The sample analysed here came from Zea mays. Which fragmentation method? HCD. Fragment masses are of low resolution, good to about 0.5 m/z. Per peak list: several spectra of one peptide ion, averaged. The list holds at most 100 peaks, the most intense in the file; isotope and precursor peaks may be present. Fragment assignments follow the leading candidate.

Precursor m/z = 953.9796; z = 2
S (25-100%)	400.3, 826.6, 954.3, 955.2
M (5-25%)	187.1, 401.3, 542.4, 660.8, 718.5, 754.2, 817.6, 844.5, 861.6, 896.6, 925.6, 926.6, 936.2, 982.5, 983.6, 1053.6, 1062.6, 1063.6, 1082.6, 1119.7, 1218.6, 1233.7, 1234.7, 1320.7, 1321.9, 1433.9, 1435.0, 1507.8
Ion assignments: 400.3 [y(4)], 542.4 [y(6) +AA], 826.6 [y(8) +HF], 925.6 [y(9) +V], 1062.6 [y(10) +H], 1119.7 [y(11) +G], 1233.7 [y(12) +N], 1320.7 [y(13) +S], 660.8 [y(13)²⁺], 1433.9 [y(14) +L], 817.6 [y(16)²⁺ +SL], 896.6 [y(18)²⁺ +AS], 187.1 [b(2) +DA], 982.5 [b(10)], 1218.6 [b(12) +VH], 1507.8 [b(15) +FAA], 1053.6 [a(11)], 401.3 [y(4) M+1], 926.6 [y(9) M+1], 983.6 [b(10) M+1], 1234.7 [y(12) M+1], 1321.9 [y(13) M+1], 1435.0 [y(14) M+1]
Possible sequences:
* DASSLLSNGHVHFAAPAGR: almost certain
Molecular formula: C82H127N27O26 | Share of listed intensity explained: 62% | Cleavages seen: 13 of 18 | Residues the ladder does not order: S4-L5, P16-R19